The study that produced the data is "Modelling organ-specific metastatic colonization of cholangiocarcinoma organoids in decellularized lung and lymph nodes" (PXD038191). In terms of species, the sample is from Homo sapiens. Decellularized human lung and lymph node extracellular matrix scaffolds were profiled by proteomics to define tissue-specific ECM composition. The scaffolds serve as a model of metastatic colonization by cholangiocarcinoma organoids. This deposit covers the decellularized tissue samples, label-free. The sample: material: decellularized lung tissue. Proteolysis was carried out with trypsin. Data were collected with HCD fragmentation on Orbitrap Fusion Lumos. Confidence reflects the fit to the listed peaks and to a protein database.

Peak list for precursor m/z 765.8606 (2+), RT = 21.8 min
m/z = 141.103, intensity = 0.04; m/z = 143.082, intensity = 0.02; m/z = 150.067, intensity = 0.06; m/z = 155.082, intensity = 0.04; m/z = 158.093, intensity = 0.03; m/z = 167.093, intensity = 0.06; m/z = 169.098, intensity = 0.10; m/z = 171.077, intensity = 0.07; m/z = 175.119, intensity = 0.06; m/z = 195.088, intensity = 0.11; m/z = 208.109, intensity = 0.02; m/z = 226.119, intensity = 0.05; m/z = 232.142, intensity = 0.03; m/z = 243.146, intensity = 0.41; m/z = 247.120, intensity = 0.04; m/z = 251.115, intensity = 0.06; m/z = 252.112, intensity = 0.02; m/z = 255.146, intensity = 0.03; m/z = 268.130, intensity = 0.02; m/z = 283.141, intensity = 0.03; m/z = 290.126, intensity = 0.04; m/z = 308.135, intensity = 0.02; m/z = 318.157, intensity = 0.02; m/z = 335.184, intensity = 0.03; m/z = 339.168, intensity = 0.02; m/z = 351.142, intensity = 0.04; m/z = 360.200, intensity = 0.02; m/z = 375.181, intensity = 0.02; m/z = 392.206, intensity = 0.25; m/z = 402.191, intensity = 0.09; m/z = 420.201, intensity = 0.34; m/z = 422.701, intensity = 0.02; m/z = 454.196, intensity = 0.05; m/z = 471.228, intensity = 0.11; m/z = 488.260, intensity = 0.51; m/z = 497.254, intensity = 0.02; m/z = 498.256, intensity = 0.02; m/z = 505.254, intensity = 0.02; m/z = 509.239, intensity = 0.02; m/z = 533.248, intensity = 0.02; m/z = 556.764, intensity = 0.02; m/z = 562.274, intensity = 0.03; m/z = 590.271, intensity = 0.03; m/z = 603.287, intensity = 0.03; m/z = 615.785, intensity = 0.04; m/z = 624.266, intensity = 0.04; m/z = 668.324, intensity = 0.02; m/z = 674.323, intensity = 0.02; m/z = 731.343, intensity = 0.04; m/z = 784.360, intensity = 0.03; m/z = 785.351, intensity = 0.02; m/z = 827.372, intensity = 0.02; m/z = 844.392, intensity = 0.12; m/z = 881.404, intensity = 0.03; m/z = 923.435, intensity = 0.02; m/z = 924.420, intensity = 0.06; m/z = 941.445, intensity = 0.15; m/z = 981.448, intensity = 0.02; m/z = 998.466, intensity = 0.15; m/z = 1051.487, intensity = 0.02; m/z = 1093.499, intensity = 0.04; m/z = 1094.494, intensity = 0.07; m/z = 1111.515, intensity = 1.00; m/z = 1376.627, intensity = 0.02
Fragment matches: PA-CO internal (141.103), P(+15.99)G-CO internal (143.082), b2+ (155.082), y1-NH3+ (158.093), GH-CO internal (167.093), PA internal (169.098), P(+15.99)G internal (171.077), y1+ (175.119), GH internal (195.088), b3-H2O+ (208.109), b3+ (226.119), y2+ (232.142), HP(+15.99) internal (251.115), a4+ (255.146), P(+15.99)GP internal (268.130), b4+ (283.141), GHP(+15.99) internal (308.135), PP(+15.99)GA internal (339.168), y3+ (360.200), a5+ (392.206), b5-H2O+ (402.191), b5+ (420.201), y9++ (422.701), PP(+15.99)GAD internal (454.196), y10++ (471.228), y5+ (488.260), a6+ (505.254), P(+15.99)GPP(+15.99)GA internal (509.239), b6+ (533.248), a7+ (562.274), b7+ (590.271), y6+ (603.287), y13-H2O++ (615.785), y7+ (674.323), y8+ (731.343), y9-NH3+ (827.372), y9+ (844.392), y10-H2O+ (923.435), y10-NH3+ (924.420), y10+ (941.445), y11-NH3+ (981.448), y11+ (998.466), y12-H2O+ (1093.499), y12-NH3+ (1094.494), y12+ (1111.515), y15+ (1376.627)
Best hit: GPAGHP(+15.99)GPP(+15.99)GADGAQGR
Est. probability: 0.75
Alternatives: -
Observed mass: 1529.707 Da